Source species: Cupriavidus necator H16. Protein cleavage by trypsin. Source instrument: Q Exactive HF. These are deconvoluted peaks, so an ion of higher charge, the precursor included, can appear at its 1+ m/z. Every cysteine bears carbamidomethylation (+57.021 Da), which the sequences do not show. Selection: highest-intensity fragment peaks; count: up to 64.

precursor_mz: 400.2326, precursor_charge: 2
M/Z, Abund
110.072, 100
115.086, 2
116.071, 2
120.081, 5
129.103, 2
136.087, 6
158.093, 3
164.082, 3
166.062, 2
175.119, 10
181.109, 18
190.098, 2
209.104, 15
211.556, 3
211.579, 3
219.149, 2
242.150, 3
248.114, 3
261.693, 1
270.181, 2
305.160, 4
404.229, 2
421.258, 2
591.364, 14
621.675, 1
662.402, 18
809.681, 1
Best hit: HAGIVFR (high)
Modified residues: none
Formula: C37H58N12O8
Precursor mass error: +0.7 ppm
Share of listed intensity explained: 87%
Bonds covered: 4 of 6
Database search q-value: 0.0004
Observed mass: 798.451 Da
Residues the ladder does not order: G3-I4, V5-F6
Ions assigned: 175.12 y1 +R; 421.26 y3 +VF; 591.36 y5 +GI; 662.40 y6 +A; 209.10 b2 +HA; 158.09 y1-NH3; 305.16 y2-NH3; 404.23 y3-NH3; 248.11 b3-H2O; 181.11 a2; 242.15 int. AGI; 270.18 int. GIV; 110.07 Imm-H; 120.08 Imm-F